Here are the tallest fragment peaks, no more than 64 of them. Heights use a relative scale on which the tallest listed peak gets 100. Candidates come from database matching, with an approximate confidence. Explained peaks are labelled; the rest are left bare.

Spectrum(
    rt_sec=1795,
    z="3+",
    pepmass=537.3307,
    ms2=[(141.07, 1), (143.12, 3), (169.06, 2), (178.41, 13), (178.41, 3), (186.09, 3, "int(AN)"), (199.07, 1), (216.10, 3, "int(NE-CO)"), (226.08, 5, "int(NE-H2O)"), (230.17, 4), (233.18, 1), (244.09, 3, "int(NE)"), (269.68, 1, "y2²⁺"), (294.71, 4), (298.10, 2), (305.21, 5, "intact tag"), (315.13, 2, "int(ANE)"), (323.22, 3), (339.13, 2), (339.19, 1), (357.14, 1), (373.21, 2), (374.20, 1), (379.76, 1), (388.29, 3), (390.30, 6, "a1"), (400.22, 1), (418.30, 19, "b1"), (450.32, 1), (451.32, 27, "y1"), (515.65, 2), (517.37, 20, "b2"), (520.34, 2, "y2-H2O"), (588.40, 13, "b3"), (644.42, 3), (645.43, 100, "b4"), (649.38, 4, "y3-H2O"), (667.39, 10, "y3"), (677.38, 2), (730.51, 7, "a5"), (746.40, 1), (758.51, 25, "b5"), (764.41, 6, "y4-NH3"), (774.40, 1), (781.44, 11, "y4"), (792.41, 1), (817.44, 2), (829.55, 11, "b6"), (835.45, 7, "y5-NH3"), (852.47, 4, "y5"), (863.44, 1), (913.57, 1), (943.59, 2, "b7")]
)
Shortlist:
- [TMTpro]-IVAGIANESK[TMTpro] (99%)
Mods: a TMTpro tag on the N-terminus and a TMTpro tag on K10; Bond coverage: 9 of 9; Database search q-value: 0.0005; Peptide ends: one end was not made by the enzyme

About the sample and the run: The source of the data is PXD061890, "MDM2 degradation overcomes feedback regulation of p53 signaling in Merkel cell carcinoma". Taxon: Homo sapiens. Proteolytic enzyme: trypsin. Instrument: Orbitrap Fusion Lumos; fragmentation: HCD.